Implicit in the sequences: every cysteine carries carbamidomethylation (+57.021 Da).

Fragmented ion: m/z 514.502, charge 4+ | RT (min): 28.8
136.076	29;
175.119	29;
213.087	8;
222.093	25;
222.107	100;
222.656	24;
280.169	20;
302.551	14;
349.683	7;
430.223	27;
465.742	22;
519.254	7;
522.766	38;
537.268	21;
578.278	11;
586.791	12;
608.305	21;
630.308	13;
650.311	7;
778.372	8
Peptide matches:
1. KGSTYASTSQNAANDDLRR | 99%
Mods: none
Explained intensity: 64%
Bond coverage: 10 of 18
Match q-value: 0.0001
Protein match: Histone H1 (KK1_011745, A0A151TEL4)
Protein positions: 308-326
Taxon: Cajanus cajan
Peak assignments: 136.076 (imm. Y); 175.119 (y1); 222.656 (y3^2+); 280.169 (y4^2+); 430.223 (y7^2+); 465.742 (y8^2+); 519.254 (b5-18); 522.766 (y9^2+); 537.268 (b5); 578.278 (y10-17^2+); 586.791 (y10^2+); 608.305 (b6); 630.308 (y11^2+); 778.372 (b8-18)

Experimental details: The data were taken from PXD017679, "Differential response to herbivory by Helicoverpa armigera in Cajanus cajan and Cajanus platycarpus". The analysed material came from Cajanus cajan. The sample: material: leaf. Peptides were generated by digestion with trypsin. The instrument was Q Exactive HF.